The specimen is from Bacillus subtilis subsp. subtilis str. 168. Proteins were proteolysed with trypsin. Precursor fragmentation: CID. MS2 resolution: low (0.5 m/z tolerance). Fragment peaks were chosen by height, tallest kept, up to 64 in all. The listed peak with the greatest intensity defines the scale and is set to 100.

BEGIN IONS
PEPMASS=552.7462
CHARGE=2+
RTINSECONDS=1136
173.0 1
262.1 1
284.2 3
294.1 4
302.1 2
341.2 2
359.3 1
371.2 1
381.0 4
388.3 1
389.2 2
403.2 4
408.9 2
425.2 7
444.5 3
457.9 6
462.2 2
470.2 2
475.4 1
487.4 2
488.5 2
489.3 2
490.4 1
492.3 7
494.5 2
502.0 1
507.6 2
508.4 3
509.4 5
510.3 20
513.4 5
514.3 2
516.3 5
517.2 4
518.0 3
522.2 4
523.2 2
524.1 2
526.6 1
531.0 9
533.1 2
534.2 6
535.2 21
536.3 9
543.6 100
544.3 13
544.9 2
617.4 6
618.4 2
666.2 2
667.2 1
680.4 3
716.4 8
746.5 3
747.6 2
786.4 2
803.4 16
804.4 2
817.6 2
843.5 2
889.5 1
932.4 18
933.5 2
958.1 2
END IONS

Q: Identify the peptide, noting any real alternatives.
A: ATESYQYDK (confident, 99%)

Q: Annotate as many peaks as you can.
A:
mz,ion
284.2,b3-H2O
389.2,b4
425.2,y3
534.2,b5-H2O
535.2,y4-H2O or b5-NH3
543.6,precursor-H2O++
680.4,b6
716.4,y5
803.4,y6
804.4,y6 13C
932.4,y7
933.5,y7 13C

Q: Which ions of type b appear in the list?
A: b4 and b6.